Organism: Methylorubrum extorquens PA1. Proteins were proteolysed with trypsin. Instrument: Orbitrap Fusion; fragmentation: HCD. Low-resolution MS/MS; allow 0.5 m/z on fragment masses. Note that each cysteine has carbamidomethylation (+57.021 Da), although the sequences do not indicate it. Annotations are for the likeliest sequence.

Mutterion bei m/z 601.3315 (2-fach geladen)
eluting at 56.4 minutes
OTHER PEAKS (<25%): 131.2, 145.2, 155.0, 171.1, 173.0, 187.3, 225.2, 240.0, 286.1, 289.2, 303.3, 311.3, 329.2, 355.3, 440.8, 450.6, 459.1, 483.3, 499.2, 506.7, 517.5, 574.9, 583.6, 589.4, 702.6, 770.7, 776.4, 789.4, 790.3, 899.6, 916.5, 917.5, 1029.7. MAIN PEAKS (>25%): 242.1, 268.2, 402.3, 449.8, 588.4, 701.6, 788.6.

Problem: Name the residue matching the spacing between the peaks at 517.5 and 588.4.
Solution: A gap of 70.9 fits alanine (A), residue mass 71.0.

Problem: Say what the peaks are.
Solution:
y2+ +NR 289.2
y3+ +L 402.3
y4+ +D 517.5
y5+ +A 588.4
y6+ +L 701.6
y7+ +S 788.6
y8+ +Q 916.5
y8++ 459.1
y9+ +L 1029.7
b2+ +AT 173.0
b3+ +L 286.1
y4-H2O+ 499.2
y8-NH3+ 899.6
y8-H2O++ 449.8
b2-H2O+ 155.0
b3-H2O+ 268.2
b5-H2O+ 483.3
a2+ 145.2
y5+ M+1 589.4
y6+ M+1 702.6
y7+ M+1 789.4
y8+ M+1 917.5

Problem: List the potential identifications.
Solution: ATLQSLADLNR (firm)